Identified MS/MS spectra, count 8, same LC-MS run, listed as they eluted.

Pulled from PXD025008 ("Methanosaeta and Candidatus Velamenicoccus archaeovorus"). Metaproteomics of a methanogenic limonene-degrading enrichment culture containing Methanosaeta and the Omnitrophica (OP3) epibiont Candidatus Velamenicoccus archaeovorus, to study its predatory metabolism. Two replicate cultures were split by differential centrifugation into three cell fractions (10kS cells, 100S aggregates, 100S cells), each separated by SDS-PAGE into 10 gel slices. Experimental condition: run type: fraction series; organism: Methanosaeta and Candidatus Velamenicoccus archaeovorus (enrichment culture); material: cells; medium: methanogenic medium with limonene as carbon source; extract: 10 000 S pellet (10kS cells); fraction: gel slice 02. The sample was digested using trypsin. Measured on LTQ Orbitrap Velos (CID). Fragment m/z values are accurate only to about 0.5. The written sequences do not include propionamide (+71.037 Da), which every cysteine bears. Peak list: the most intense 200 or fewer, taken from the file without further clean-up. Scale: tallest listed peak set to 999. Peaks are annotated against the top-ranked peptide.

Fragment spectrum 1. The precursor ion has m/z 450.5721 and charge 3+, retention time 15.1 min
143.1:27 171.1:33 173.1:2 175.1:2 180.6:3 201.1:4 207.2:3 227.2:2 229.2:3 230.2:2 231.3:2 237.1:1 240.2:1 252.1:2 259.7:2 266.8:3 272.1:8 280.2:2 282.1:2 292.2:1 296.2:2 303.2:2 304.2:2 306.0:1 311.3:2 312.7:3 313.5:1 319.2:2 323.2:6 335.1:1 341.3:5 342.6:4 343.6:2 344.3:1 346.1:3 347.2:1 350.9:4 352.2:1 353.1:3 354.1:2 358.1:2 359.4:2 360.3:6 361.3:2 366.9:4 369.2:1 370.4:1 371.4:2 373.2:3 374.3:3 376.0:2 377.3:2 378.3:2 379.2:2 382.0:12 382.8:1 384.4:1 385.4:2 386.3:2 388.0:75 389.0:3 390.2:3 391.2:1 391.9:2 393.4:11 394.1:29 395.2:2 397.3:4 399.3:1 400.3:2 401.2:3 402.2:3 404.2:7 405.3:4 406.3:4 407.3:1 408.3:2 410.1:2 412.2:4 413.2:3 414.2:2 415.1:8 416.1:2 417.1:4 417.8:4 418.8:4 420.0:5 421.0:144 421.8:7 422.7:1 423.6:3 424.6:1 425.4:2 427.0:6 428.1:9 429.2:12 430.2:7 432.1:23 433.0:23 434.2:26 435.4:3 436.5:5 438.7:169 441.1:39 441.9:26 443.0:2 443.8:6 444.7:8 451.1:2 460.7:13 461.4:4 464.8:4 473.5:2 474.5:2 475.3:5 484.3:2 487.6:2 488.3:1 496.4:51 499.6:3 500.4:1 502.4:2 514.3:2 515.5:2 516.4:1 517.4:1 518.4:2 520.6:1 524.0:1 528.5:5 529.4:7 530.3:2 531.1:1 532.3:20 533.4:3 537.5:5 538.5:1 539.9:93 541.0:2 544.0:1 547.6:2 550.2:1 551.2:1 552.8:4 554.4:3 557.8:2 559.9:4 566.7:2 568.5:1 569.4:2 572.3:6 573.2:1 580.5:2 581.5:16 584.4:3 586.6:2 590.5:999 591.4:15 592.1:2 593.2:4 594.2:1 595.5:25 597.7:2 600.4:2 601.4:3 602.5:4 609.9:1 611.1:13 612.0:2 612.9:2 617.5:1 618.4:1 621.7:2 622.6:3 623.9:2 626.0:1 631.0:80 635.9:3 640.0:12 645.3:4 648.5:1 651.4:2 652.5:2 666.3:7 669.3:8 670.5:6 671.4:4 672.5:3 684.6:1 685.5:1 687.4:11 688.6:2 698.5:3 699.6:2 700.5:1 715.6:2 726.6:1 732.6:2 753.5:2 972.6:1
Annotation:
- y10++, 496.4
- y11++ +S, 539.9
- y12++ +T, 590.5
- y12+++, 394.1
- b2+ +AV, 171.1
- b10++, 438.7
- y13-H2O++, 631.0
- y13-H2O+++, 421.0
- a2+, 143.1
Peptide call: AVTSASTSLGDGRK, fairly confident, 90%
Precursor mass error: -0.1 ppm

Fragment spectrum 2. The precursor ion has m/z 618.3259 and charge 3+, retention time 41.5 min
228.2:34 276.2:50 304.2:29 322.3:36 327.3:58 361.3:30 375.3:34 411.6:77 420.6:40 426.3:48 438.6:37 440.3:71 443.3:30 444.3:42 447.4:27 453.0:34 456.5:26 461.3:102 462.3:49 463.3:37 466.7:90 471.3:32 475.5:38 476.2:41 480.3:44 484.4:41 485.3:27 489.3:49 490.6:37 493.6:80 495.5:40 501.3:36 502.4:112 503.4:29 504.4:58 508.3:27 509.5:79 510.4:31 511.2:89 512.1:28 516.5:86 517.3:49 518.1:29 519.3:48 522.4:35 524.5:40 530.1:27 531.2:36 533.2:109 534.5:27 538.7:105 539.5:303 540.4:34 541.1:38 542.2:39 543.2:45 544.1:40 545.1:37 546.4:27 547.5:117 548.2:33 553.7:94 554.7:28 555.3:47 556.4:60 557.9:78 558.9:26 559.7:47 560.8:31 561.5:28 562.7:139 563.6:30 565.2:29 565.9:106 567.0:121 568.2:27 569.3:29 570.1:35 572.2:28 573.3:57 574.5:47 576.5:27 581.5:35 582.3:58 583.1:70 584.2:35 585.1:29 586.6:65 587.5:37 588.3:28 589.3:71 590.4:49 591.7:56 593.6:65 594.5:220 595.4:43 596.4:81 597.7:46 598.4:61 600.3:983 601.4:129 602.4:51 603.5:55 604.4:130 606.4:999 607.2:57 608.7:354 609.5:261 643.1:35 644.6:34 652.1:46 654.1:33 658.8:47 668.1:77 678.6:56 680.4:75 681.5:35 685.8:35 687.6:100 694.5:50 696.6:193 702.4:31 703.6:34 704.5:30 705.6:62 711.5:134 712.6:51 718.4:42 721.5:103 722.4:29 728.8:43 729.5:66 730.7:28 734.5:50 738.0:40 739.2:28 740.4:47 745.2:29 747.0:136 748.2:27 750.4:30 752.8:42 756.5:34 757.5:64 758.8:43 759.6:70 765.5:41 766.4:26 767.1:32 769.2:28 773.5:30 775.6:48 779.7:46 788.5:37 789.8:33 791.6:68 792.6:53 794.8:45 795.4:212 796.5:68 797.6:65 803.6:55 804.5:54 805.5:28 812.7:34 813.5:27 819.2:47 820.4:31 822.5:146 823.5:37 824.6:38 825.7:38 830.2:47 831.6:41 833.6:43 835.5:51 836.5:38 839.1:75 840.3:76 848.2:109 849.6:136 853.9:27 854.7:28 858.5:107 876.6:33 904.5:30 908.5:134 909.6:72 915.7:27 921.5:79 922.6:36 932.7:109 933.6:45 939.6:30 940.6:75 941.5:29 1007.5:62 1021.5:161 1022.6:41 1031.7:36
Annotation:
- y4+, 547.5
- y5+ +C, 721.5
- y6+ +T, 822.5
- y8++ +VV, 511.2
- b8+, 833.6
- b9+ +V, 932.7
- b10++ +V, 516.5
- b11++ +T, 567.0
- y5+ M+1, 722.4
- y6+ M+1, 823.5
- b9+ M+1, 933.6
Peptide call: ITHLPTGLVVTCQDER, fairly confident, 90%
Precursor mass error: +2.5 ppm

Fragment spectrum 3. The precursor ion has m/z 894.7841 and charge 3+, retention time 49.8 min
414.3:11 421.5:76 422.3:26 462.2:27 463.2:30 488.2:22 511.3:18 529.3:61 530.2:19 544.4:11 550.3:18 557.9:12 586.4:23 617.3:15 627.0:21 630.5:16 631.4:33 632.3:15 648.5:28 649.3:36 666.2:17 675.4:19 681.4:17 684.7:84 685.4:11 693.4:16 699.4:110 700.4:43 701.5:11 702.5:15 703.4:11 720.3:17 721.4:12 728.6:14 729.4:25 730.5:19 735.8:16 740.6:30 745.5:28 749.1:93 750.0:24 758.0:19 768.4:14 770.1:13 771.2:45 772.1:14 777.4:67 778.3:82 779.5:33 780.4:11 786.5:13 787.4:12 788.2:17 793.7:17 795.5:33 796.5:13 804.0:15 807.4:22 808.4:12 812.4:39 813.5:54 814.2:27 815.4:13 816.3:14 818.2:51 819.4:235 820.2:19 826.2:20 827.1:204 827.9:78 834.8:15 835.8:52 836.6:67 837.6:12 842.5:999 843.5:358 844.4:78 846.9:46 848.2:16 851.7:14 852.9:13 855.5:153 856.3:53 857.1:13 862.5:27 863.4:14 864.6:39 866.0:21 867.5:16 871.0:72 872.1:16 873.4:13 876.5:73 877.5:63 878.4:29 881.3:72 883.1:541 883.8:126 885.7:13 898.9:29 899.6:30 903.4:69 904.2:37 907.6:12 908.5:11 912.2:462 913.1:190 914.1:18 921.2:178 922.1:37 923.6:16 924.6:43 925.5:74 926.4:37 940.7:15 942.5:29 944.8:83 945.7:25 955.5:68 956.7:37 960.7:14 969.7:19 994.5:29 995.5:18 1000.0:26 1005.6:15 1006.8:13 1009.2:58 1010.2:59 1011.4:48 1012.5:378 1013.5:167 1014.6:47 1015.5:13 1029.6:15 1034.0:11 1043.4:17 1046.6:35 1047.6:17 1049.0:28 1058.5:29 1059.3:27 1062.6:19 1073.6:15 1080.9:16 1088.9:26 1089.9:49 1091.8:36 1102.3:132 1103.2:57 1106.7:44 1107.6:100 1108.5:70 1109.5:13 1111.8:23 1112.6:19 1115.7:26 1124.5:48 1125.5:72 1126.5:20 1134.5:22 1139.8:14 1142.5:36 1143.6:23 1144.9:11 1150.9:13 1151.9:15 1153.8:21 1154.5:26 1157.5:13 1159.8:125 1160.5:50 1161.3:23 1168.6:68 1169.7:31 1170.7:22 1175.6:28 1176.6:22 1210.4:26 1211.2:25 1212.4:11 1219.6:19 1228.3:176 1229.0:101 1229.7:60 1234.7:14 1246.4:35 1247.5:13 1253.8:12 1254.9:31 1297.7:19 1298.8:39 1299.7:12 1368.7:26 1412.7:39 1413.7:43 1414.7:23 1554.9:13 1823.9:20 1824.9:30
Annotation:
- y4+, 488.2
- y6+ +QE, 745.5
- y7+ +P, 842.5
- y8+ +I, 955.5
- y9+ +G, 1012.5
- y11+ +GV, 1168.6
- y13+ +DE, 1412.7
- y16++ +SIK, 871.0
- y17++ +F, 944.8
- y20++ +SVE, 1102.3
- y21++ +D, 1159.8
- y22++ +H, 1228.3
- y22+++, 819.4
- b7+, 795.5
- b8+ +F, 942.5
- b10+ +SI, 1142.5
- b17++, 921.2
- b4-H2O+, 462.2
- b7-NH3+, 778.3
- b10-H2O+, 1124.5
- b13-H2O++, 749.1
- b15-H2O++, 827.1
- b16-H2O++, 855.5
- b17-H2O++, 912.2
- b12-H2O++ or b12-NH3++, 684.7
- b7-NH3+ M+1, 779.5
- b7+ M+1, 796.5
- y7+ M+1, 843.5
- y8+ M+1, 956.7
- y9+ M+1, 1013.5
- b10+ M+1, 1143.6
- y11+ M+1, 1169.7
- y13+ M+1, 1413.7
Peptide call: QVHDSVEFSIKDEGVGIPQEEIAR, confident, 99%
Precursor mass error: +0.3 ppm

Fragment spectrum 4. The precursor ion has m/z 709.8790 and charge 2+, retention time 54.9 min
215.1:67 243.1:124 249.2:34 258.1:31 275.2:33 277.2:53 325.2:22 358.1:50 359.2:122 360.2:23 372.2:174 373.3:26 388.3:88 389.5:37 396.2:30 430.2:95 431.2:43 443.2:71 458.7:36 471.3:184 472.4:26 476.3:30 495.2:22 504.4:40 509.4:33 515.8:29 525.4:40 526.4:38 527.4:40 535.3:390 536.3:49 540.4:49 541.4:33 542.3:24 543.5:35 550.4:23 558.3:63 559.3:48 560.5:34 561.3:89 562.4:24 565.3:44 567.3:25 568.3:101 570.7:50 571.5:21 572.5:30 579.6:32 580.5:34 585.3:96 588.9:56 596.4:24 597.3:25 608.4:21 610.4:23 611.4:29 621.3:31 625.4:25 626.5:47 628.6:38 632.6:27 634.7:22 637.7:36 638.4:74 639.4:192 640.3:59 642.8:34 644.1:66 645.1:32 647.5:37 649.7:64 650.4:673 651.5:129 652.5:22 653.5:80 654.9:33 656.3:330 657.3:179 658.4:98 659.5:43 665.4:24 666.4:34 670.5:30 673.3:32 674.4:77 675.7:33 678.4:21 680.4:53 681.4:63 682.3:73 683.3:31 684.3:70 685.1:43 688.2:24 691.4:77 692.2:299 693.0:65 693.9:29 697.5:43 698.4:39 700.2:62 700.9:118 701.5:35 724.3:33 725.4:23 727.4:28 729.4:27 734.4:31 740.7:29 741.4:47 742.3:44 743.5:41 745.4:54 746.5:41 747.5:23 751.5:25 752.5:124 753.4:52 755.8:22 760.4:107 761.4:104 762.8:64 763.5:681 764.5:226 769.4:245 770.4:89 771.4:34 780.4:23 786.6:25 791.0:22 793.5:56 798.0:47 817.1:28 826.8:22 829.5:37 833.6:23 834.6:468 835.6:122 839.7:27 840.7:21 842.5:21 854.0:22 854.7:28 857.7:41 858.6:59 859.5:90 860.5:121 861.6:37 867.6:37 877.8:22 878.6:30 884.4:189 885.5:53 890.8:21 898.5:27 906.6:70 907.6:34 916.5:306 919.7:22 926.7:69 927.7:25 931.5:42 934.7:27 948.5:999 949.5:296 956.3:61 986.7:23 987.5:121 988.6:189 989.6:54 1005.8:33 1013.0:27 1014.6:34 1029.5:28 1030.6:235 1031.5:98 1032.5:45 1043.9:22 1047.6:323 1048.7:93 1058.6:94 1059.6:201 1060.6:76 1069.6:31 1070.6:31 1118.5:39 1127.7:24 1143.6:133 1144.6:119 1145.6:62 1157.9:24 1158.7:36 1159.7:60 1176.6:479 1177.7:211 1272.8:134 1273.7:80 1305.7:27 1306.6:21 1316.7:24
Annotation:
- y2+ +QK, 275.2
- y3+ +I, 388.3
- y4+ +F, 535.3
- y5+ +D, 650.4
- y6+ +I, 763.5
- y7+ +A, 834.6
- y8+ +N, 948.5
- y9+ +V, 1047.6
- y10+ +E, 1176.6
- y11+ +E, 1305.7
- b2+ +IE, 243.1
- b3+ +E, 372.2
- b4+ +V, 471.3
- b5+ +N, 585.3
- b6+ +A, 656.3
- b7+ +I, 769.4
- b8+ +D, 884.4
- b9+ +F, 1031.5
- b10+ +I, 1144.6
- b11+ +Q, 1272.8
- y6-H2O+, 745.4
- y9-NH3+, 1030.6
- b5-H2O+, 567.3
- b5-NH3+, 568.3
- b7-NH3+, 752.5
- a2+, 215.1
- a4+, 443.2
- precursor-H2O++, 700.9
- b3+ M+1, 373.3
- b4+ M+1, 472.4
- y4+ M+1, 536.3
- y5+ M+1, 651.5
- b6+ M+1, 657.3
- b7-NH3+ M+1, 753.4
- y6+ M+1, 764.5
- b7+ M+1, 770.4
- y7+ M+1, 835.6
- b8+ M+1, 885.5
- y8+ M+1, 949.5
- b9+ M+1, 1032.5
- y9+ M+1, 1048.7
- b10+ M+1, 1145.6
- y10+ M+1, 1177.7
- b11+ M+1, 1273.7
- y11+ M+1, 1306.6
Peptide call: IEEVNAIDFIQK, confident, 99%
Precursor mass error: -1.3 ppm

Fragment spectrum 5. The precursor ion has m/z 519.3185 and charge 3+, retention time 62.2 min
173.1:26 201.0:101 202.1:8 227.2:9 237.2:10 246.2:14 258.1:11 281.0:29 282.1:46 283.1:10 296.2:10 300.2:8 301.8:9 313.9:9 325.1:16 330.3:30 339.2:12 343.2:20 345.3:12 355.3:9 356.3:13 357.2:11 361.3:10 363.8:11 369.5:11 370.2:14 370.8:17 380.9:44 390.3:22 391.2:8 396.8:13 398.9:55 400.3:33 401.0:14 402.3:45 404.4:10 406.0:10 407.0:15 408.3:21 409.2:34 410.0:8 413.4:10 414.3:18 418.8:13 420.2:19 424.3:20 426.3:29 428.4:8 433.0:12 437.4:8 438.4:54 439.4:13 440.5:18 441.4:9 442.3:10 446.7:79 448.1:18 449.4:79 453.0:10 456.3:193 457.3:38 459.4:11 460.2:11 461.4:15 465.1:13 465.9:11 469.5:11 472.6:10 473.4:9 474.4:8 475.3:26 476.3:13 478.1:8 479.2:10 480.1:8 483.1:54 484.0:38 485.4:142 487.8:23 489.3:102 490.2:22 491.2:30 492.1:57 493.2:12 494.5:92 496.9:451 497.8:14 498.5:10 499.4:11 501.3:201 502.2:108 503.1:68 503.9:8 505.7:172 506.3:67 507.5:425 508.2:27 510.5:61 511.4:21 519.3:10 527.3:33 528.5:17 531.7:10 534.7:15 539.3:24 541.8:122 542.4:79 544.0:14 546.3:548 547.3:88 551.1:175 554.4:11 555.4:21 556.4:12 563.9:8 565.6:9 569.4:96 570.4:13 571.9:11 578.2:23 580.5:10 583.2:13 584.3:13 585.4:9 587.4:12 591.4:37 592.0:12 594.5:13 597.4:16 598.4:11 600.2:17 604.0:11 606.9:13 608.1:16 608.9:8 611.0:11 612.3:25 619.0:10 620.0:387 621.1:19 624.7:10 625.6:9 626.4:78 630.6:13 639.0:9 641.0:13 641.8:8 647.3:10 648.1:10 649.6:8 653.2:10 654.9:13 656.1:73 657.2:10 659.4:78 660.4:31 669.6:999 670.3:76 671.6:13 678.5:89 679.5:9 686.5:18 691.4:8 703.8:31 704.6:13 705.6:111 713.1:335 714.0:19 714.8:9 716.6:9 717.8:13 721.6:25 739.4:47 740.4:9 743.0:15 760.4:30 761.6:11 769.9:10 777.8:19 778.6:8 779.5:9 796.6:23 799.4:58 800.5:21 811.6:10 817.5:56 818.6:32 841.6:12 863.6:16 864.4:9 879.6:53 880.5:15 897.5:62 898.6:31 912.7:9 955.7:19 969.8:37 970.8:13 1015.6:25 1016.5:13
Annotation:
- y4+, 402.3
- y5+ +S, 489.3
- y6+ +G, 546.3
- y7+ +I, 659.4
- y8+ +T, 760.4
- y8++, 380.9
- y9+ +G, 817.5
- y9++, 409.2
- y11++ +GL, 494.5
- y12++ +I, 551.1
- y15++ +VGV, 678.5
- b2+ +IS, 201.0
- b5+ +VGV, 456.3
- b6+ +I, 569.4
- b7+ +G, 626.4
- b8+ +L, 739.4
- b9+ +G, 796.6
- b10+ +T, 897.5
- b11++ +I, 505.7
- b16++, 705.6
- y11-H2O++, 485.4
- y12-H2O++, 541.8
- y14-H2O++, 620.0
- y15-H2O++, 669.6
- y16-H2O++, 713.1
- b11-H2O++, 496.9
- b5+ M+1, 457.3
- y5+ M+1, 490.2
- y6+ M+1, 547.3
- b6+ M+1, 570.4
- y7+ M+1, 660.4
- b8+ M+1, 740.4
- y9+ M+1, 818.6
- b10+ M+1, 898.6
Peptide call: ISVGVIGLGTIGSGVVK, confident, 99%
Precursor mass error: -0.5 ppm

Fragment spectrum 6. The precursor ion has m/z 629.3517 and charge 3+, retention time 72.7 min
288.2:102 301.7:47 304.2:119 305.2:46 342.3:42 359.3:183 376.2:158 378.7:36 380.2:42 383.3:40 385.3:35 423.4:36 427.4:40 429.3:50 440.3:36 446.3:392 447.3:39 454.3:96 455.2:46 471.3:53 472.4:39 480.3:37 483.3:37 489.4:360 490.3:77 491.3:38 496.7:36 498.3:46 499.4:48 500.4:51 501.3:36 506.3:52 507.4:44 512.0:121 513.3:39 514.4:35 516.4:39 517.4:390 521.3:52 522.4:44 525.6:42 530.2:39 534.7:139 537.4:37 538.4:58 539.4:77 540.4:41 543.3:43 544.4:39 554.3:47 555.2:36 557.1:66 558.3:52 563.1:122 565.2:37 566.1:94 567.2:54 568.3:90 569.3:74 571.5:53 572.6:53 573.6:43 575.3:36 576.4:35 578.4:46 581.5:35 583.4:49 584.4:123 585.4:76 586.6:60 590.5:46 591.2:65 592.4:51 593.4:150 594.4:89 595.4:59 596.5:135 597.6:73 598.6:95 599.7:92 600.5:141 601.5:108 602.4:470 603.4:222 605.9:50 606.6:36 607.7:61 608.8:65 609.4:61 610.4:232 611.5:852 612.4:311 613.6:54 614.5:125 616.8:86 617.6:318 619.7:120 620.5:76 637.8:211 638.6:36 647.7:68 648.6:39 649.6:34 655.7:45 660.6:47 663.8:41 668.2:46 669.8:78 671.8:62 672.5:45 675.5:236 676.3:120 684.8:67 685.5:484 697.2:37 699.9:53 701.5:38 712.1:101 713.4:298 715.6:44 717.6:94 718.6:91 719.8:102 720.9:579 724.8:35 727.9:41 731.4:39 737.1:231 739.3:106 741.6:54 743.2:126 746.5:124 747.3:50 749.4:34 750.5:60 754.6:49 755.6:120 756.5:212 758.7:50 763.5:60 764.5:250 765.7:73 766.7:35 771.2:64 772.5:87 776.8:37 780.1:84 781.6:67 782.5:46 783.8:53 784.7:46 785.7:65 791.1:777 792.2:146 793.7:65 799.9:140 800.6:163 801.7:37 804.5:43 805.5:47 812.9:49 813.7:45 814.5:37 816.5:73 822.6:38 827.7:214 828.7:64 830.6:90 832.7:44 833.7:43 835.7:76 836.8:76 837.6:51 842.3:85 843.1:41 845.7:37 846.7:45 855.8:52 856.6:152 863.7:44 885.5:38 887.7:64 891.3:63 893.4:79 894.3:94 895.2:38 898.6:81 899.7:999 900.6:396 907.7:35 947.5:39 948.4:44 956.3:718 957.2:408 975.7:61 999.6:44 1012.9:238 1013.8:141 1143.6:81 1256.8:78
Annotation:
- y2+ +IR, 288.2
- y3+ +A, 359.3
- y4+ +S, 446.3
- y5+ +A, 517.4
- y8+ +GLI, 800.6
- y12++, 566.1
- y16++, 780.1
- y18++ +NN, 894.3
- b5+, 538.4
- b6+ +A, 609.4
- b7+ +F, 756.5
- b9+ +AA, 898.6
- b10+ +T, 999.6
- b12+ +SG, 1143.6
- b13+ +L, 1256.8
- b14++ +I, 685.5
- b15++ +A, 720.9
- b16++ +S, 764.5
- b17++ +A, 799.9
- b18++ +I, 856.6
- b15-H2O++, 712.1
- b16-H2O++, 755.6
- b17-H2O++, 791.1
- y4+ M+1, 447.3
- y8+ M+1, 801.7
Peptide call: VNNPIAFAATSGLIASAIR, fairly confident, 90%
Precursor mass error: -4.7 ppm

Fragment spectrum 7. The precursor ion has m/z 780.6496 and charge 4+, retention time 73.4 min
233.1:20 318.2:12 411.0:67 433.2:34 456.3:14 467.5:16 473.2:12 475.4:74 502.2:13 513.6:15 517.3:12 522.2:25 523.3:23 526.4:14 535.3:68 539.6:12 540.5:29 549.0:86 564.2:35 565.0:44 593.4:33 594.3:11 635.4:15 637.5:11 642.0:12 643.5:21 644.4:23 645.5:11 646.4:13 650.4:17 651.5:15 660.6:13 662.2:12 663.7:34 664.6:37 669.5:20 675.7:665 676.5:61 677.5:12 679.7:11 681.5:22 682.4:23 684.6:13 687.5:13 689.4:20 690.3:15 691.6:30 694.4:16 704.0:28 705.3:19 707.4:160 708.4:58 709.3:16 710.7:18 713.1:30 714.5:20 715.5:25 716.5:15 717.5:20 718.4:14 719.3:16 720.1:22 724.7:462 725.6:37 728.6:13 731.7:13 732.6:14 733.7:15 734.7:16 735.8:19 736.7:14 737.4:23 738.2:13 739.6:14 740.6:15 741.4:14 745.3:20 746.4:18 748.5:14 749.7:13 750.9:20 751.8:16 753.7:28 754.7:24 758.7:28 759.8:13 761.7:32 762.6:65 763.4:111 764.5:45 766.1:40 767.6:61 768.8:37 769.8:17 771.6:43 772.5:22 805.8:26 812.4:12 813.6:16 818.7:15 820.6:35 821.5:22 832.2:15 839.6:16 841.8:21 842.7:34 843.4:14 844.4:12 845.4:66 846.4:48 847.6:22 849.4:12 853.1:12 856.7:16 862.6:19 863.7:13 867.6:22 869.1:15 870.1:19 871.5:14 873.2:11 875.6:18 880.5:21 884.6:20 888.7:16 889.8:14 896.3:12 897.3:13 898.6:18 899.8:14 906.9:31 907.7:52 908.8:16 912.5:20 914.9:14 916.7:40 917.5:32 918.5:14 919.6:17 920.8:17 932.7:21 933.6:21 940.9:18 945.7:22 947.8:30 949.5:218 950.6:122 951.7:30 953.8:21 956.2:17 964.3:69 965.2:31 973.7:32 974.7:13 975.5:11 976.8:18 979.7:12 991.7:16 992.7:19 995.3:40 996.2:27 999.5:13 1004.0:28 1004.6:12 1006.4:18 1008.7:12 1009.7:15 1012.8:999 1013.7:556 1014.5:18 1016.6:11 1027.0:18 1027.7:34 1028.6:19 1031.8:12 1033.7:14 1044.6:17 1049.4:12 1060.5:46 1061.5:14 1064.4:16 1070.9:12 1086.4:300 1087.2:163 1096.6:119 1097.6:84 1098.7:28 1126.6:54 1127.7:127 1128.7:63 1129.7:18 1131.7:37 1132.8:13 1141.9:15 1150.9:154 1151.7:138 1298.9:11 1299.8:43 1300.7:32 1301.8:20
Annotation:
- y19++, 1012.8
- y19+++, 675.7
- y20++ +F, 1086.4
- y20+++, 724.7
- y21++ +E, 1150.9
- y24++ +ANI, 1299.8
- b5+, 522.2
- b6+ +A, 593.4
- b7+ +N, 707.4
- b8+ +I, 820.6
- b9+ +E, 949.5
- b10+ +F, 1096.6
- b10++, 549.0
- b6+ M+1, 594.3
- b7+ M+1, 708.4
- b8+ M+1, 821.5
- b9+ M+1, 950.6
- b10+ M+1, 1097.6
Peptide call: HVTLAANIEFPDEIPSVLEHGADGVGLYR, confident, 99%
Precursor mass error: -1.0 ppm

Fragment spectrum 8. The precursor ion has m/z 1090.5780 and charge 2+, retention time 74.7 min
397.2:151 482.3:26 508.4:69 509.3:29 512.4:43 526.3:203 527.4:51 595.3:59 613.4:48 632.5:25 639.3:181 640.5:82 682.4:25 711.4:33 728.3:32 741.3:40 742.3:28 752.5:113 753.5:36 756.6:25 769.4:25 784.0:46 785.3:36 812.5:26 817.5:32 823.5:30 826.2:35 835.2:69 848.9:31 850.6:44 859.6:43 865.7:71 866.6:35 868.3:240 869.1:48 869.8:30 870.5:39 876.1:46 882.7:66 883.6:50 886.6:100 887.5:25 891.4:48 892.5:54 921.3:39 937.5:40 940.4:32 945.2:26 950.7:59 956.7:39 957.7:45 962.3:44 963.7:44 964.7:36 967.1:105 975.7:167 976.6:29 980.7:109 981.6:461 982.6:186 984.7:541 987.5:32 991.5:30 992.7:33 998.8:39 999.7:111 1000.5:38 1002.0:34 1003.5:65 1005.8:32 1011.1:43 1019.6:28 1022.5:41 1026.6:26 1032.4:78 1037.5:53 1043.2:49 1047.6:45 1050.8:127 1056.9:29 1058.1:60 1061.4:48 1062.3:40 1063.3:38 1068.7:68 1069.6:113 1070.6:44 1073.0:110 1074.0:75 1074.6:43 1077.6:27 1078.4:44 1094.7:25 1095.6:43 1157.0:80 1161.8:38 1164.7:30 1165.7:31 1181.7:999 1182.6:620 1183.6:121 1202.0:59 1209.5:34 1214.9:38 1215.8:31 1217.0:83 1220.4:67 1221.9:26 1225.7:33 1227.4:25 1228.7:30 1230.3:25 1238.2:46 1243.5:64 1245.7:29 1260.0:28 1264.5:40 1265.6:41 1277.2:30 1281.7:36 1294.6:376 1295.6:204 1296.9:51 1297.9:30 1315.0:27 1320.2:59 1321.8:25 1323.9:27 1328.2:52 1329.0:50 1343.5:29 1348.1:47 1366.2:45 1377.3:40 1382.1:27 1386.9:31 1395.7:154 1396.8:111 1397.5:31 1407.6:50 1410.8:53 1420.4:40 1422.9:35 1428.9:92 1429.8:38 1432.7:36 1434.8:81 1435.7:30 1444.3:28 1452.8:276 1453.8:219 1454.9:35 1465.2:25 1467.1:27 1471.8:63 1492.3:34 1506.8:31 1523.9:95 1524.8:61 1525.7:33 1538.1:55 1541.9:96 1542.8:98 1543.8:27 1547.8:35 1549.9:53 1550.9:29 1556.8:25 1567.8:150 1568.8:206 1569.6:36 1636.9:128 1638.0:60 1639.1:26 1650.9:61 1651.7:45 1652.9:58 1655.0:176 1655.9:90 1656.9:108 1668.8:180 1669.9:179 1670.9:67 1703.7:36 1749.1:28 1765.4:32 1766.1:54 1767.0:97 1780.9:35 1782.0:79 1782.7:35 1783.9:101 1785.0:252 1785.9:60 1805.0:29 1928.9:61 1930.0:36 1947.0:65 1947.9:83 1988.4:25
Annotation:
- y3+ +YSK, 397.2
- y4+ +E, 526.3
- y5+ +L, 639.3
- y6+ +L, 752.5
- y7+ +L, 865.7
- y8+ +D, 980.7
- y9+ +N, 1094.7
- y10+ +S, 1181.7
- y11+ +I, 1294.6
- y12+ +T, 1395.7
- y13+ +G, 1452.8
- y14+ +D, 1567.8
- y15+ +T, 1668.8
- y16+ +I, 1782.0
- y17++ +W, 984.7
- b4+, 512.4
- b5+ +T, 613.4
- b8+ +DGT, 886.6
- b9+ +I, 999.7
- b13+, 1428.9
- b14+ +L, 1541.9
- b15+ +L, 1655.0
- b16+ +E, 1783.9
- b17+ +Y, 1947.0
- y13-H2O+, 1434.8
- y17-H2O++, 975.7
- b5-H2O+, 595.3
- b8-H2O+, 868.3
- b9-H2O+, 981.6
- b13-H2O+, 1410.8
- b14-H2O+, 1523.9
- b15-H2O+, 1636.9
- b16-NH3+, 1767.0
- y4+ M+1, 527.4
- y5+ M+1, 640.5
- y6+ M+1, 753.5
- y7+ M+1, 866.6
- b8-H2O+ M+1, 869.1
- b8+ M+1, 887.5
- b9-H2O+ M+1, 982.6
- b9+ M+1, 1000.5
- y10+ M+1, 1182.6
- y11+ M+1, 1295.6
- y12+ M+1, 1396.8
- b13+ M+1, 1429.8
- y13+ M+1, 1453.8
- b14+ M+1, 1542.8
- b15+ M+1, 1655.9
- y15+ M+1, 1669.9
- b17+ M+1, 1947.9
Peptide call: VIWITDGTISNDLLLEYSK, confident, 99%
Precursor mass error: +0.1 ppm